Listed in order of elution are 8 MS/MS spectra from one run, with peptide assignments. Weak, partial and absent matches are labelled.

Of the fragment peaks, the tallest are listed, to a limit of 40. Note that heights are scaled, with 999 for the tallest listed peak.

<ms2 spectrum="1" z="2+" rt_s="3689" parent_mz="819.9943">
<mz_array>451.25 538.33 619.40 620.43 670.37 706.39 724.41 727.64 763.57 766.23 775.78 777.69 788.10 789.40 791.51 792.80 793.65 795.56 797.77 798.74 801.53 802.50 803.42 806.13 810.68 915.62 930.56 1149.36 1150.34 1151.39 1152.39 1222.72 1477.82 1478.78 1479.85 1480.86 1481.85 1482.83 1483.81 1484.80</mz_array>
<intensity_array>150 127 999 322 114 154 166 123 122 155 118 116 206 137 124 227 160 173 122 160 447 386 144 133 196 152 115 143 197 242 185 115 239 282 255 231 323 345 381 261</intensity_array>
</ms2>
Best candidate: (tmtpro)-LQQQLWSK(tmtpro)
P(correct): 0.90
PTMs: a TMTpro tag on the N-terminus and a TMTpro tag on K8
Cleavages seen: 3 of 7
What each peak is: y_1 = 451.25 | y_2 = 538.33 | y_3-H2O = 706.39 | y_3 = 724.41 | b_5 = 915.62

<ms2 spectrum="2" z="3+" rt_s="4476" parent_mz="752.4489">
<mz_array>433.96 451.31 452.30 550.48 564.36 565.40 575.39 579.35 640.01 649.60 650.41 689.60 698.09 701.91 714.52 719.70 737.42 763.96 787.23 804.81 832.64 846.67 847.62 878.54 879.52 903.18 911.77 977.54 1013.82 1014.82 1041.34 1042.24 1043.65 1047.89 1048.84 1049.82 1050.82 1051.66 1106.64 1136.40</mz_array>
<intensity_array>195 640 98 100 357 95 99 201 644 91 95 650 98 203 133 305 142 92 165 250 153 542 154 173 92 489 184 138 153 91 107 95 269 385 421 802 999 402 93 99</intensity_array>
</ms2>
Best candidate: (tmtpro)-EK(tmtpro)PWEVQWLK(tmtpro)
P(correct): 0.98
PTMs: a TMTpro tag on the N-terminus, a TMTpro tag on K2 and a TMTpro tag on K10
Cleavages seen: 7 of 9
What each peak is: b_2++ = 433.96 | y_1 = 451.31 | y_1 13C = 452.30 | y_2 = 564.36 | y_2 13C = 565.40 | b_4++ = 575.39 | b_5++ = 640.01 | b_6++ = 689.60 | b_8++ = 846.67 | y_4 = 878.54 | y_4 13C = 879.52 | b_9++ = 903.18 | y_9++ = 911.77 | y_5 = 977.54 | y_6 = 1106.64

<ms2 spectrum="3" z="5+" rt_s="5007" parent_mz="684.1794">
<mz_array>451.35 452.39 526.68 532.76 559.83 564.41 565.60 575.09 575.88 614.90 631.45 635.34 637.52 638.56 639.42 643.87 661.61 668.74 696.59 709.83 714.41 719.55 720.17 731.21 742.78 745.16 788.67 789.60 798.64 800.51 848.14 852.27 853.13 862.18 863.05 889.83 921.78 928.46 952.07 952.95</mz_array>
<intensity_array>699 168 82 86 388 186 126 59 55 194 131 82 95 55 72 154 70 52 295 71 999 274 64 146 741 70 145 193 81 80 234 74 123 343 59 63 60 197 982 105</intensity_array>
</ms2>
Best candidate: (tmtpro)-K(tmtpro)VNAEGSVDSVFSQVC(cam)THLDALK(tmtpro)
P(correct): 0.99
PTMs: a TMTpro tag on the N-terminus, a TMTpro tag on K1, carbamidomethylation on C16 and a TMTpro tag on K23
Cleavages seen: 7 of 22
What each peak is: y_1 = 451.35 | y_1 13C = 452.39 | y_2 = 564.41 | y_12+++ = 575.09 | y_3 = 635.34 | y_10++ = 745.16 | y_11++ = 788.67 | b_10++ = 798.64 | b_11++ = 848.14 | y_12-H2O++ = 853.13 | y_12++ = 862.18 | b_12++ = 921.78 | b_20+++ = 928.46 | b_21+++ = 952.07

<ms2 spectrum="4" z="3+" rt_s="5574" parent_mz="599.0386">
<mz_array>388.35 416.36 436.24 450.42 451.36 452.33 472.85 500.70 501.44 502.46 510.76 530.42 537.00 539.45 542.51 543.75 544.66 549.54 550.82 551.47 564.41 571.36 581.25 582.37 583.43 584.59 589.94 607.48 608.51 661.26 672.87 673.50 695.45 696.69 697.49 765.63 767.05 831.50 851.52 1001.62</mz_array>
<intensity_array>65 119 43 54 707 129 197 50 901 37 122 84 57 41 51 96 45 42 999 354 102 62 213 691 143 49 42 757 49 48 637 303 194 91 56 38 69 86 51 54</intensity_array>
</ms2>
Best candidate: (tmtpro)-ADGLAVIGVLMK(tmtpro)
P(correct): 0.99
PTMs: a TMTpro tag on the N-terminus and a TMTpro tag on K12
Cleavages seen: 7 of 11
What each peak is: b_6++ = 416.36 | y_1 = 451.36 | y_1 13C = 452.33 | b_7++ = 472.85 | b_8++ = 501.44 | b_3-H2O = 530.42 | b_9++ = 550.82 | y_2-H2O = 564.41 | y_2 = 582.37 | y_2 13C = 583.43 | b_10++ = 607.48 | b_4 = 661.26 | b_11++ = 672.87 | y_3 = 695.45 | b_6 = 831.50 | y_5 = 851.52 | b_8 = 1001.62

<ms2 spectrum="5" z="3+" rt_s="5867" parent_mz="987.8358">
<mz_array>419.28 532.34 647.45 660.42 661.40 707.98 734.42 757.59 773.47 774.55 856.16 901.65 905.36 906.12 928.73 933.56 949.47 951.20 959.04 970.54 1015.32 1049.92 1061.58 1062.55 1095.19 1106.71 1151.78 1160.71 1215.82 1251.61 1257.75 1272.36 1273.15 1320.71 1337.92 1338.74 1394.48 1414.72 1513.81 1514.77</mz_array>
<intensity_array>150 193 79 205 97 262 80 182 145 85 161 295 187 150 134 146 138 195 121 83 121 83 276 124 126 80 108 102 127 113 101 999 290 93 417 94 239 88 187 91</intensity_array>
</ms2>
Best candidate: (tmtpro)-TQLSSQSSQYVQC(cam)VAGC(cam)LQLMLR
P(correct): 0.99
PTMs: a TMTpro tag on the N-terminus, carbamidomethylation on C13 and carbamidomethylation on C17
Cleavages seen: 16 of 22
What each peak is: y_3 = 419.28 | y_4 = 532.34 | b_3 = 647.45 | y_5 = 660.42 | y_5 13C = 661.40 | b_10++ = 707.98 | b_4 = 734.42 | b_11++ = 757.59 | y_6 = 773.47 | y_14++ = 856.16 | b_13++ = 901.65 | y_7 = 933.56 | b_6 = 949.47 | b_14++ = 951.20 | b_16++ = 1015.32 | y_9 = 1061.58 | y_9 13C = 1062.55 | b_17++ = 1095.19 | b_8-NH3 = 1106.71 | b_18++ = 1151.78 | y_10 = 1160.71 | b_19++ = 1215.82 | b_9 = 1251.61 | b_20++ = 1272.36 | y_11 = 1320.71 | b_21++ = 1337.92 | b_22++ = 1394.48 | b_10 = 1414.72 | b_11 = 1513.81 | b_11 13C = 1514.77

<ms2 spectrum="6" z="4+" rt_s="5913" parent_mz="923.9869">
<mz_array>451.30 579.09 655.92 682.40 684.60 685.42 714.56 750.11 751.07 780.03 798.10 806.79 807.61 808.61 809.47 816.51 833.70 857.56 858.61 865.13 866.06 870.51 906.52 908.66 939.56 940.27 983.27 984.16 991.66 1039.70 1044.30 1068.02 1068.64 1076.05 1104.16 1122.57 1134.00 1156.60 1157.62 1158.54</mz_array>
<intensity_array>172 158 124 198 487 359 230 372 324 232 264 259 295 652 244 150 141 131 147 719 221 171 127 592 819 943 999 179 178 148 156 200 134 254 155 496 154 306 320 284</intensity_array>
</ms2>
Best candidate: (tmtpro)-M(ox)VMPSWFDLMGLSPDAPEDEAGIK(tmtpro)K(tmtpro)
P(correct): 0.55
Runners-up: (tmtpro)-MVM(ox)PSWFDLMGLSPDAPEDEAGIK(tmtpro)K(tmtpro) [0.35]
These differ only in where the modification sits.
What each peak is, assuming the first: y_1 = 451.30 | y_13+++ = 655.92 | b_3 = 682.40 | b_10++ = 780.03 | y_9++ = 798.10 | y_10++ = 833.70 | b_12++ = 865.13 | b_13++ = 908.66 | y_12++ = 939.56 | y_13++ = 983.27 | y_14++ = 1039.70 | y_15++ = 1068.02 | y_16++ = 1134.00

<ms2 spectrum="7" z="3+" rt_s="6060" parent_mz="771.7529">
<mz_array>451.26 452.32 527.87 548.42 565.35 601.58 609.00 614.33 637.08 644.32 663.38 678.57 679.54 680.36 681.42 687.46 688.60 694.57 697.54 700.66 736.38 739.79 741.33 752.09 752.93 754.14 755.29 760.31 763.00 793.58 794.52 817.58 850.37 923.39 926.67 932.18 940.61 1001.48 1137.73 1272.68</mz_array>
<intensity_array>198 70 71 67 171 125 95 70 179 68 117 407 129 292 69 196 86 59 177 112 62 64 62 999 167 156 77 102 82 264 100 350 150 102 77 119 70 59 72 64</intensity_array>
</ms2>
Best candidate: (tmtpro)-FIETQMFATFIDNK(tmtpro)
P(correct): 0.99
PTMs: a TMTpro tag on the N-terminus and a TMTpro tag on K14
Cleavages seen: 9 of 13
What each peak is: y_1 = 451.26 | b_6++ = 527.87 | y_2 or b_2 = 565.35 | b_7++ = 601.58 | b_8++ = 637.08 | y_3-NH3 = 663.38 | b_9-H2O++ = 678.57 | y_3 = 680.36 | y_3 13C = 681.42 | b_9++ = 687.46 | b_3 = 694.57 | b_10-H2O++ = 752.09 | y_10++ = 760.31 | y_4 = 793.58 | y_4 13C = 794.52 | b_11++ = 817.58 | b_13++ = 932.18 | y_5 = 940.61 | b_8 = 1272.68

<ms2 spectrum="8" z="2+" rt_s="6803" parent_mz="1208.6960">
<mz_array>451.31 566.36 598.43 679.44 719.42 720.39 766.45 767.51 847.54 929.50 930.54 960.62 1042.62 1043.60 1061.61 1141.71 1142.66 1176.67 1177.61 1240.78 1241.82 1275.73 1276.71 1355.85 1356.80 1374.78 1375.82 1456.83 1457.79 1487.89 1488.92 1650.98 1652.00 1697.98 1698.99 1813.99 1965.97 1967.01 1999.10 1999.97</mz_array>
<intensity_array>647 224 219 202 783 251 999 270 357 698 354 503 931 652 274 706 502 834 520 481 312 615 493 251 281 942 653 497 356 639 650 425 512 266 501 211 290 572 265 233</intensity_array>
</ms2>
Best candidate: (tmtpro)-ISVDQITDVVLYSLDK(tmtpro)
P(correct): 0.99
PTMs: a TMTpro tag on the N-terminus and a TMTpro tag on K16
Cleavages seen: 13 of 15
What each peak is: y_1 = 451.31 | y_2 = 566.36 | y_3 = 679.44 | b_4 = 719.42 | b_4 13C = 720.39 | y_4 = 766.45 | y_4 13C = 767.51 | b_5 = 847.54 | y_5 = 929.50 | y_5 13C = 930.54 | b_6 = 960.62 | y_6 = 1042.62 | y_6 13C = 1043.60 | b_7 = 1061.61 | y_7 = 1141.71 | y_7 13C = 1142.66 | b_8 = 1176.67 | b_8 13C = 1177.61 | y_8 = 1240.78 | y_8 13C = 1241.82 | b_9 = 1275.73 | b_9 13C = 1276.71 | y_9 = 1355.85 | b_10-H2O = 1356.80 | b_10 = 1374.78 | b_10 13C = 1375.82 | y_10 = 1456.83 | y_10 13C = 1457.79 | b_11 = 1487.89 | b_11 13C = 1488.92 | b_12 = 1650.98 | b_12 13C = 1652.00 | y_12 = 1697.98 | b_15 = 1965.97 | y_15 = 1999.10 | y_15 13C = 1999.97

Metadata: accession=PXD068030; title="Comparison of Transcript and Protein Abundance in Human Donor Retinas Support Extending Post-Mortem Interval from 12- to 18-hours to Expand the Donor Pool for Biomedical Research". The origin of the sample is Homo sapiens. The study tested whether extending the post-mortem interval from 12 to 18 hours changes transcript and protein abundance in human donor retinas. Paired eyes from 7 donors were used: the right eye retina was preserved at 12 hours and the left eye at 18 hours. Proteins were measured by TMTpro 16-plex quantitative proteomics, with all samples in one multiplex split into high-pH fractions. Sample conditions: material: retina (macular punch inferior to fovea); mixed in multiplex: post-mortem interval 12 h and 18 h, 7 donors; fraction: high pH fraction 33% acetonitrile. The enzyme used for digestion was trypsin. MS instrument: Orbitrap Eclipse | fragmentation: CID. MS2 resolution: low (0.5 m/z tolerance).